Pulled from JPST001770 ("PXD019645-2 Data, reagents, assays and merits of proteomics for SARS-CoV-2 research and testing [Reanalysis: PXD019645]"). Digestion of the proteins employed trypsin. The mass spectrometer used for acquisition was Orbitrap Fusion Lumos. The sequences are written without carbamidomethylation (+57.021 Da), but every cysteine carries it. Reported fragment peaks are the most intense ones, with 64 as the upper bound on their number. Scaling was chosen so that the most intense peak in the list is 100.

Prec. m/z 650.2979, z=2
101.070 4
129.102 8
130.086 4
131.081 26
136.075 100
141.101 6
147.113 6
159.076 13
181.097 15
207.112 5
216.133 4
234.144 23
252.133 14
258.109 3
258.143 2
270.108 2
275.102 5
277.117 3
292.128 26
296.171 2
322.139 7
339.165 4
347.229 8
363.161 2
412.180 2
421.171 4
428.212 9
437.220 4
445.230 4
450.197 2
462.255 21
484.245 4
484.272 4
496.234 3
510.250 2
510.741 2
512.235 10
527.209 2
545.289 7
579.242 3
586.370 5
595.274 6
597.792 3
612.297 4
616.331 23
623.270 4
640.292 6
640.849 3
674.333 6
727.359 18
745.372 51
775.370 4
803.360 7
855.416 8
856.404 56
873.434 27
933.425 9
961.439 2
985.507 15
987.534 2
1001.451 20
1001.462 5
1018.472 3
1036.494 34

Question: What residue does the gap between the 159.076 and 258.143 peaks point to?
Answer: The peaks are 99.067 apart, matching valine (V) with residue mass 99.068.

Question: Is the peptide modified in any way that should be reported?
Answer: No modifications to list.

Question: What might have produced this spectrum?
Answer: SAVGSFCEDLSK
Assignment confidence: confident

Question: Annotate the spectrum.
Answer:
a2 131.081
y2 234.144
y4 462.255
b2 159.076
y1-H2O 129.102
y3 347.229
y1 147.113
y1-NH3 130.086
y2-H2O 216.133
y4-NH3 445.230
b3 258.143

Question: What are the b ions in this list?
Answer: b2 and b3.

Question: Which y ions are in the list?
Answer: y1, y2, y3 and y4.

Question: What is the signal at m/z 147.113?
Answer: m/z 147.113, ion y1, the last residue (K), charge 1+.